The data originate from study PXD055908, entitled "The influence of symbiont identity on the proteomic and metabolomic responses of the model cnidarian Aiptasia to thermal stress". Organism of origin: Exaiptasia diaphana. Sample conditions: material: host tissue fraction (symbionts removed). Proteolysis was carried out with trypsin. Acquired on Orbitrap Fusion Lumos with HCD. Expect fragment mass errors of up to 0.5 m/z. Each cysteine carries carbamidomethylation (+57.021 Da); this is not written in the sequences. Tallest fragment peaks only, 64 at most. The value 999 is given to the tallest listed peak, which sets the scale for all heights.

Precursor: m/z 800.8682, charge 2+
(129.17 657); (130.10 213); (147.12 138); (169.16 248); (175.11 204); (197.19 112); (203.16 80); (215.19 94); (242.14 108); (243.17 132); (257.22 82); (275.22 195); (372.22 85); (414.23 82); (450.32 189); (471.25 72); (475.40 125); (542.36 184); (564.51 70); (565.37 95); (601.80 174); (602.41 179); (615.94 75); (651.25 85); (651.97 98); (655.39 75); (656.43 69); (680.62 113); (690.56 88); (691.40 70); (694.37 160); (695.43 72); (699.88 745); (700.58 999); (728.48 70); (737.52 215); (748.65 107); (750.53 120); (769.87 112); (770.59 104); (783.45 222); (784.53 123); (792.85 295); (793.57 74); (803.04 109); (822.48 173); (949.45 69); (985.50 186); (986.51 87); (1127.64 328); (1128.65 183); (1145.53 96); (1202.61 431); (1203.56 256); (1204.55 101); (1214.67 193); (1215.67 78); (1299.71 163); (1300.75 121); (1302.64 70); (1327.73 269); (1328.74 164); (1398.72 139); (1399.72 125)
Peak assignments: {"450.32": "y4", "565.37": "y5 +D", "694.37": "y6 +E", "822.48": "y7 +K", "985.50": "y8 +Y", "1145.53": "y9 +C", "1202.61": "y10 +G", "601.80": "y10++", "1398.72": "y12 +PV", "699.88": "y12++", "750.53": "y13++ +T", "203.16": "b2 +TT", "564.51": "y9-H2O++", "175.11": "y1 or a2", "695.43": "y6 isotope", "986.51": "y8 isotope", "1203.56": "y10 isotope", "1399.72": "y12 isotope"}
Sequence: TTPVGCYKEDTSSR, high, 99%
Elemental formula: C65H105N19O26S | Theoretical neutral mass: 1599.7199 Da | Matched intensity: 31% | Bond coverage: 9 of 13 | Order not fixed by the main ion series: P3-V4, T11-R14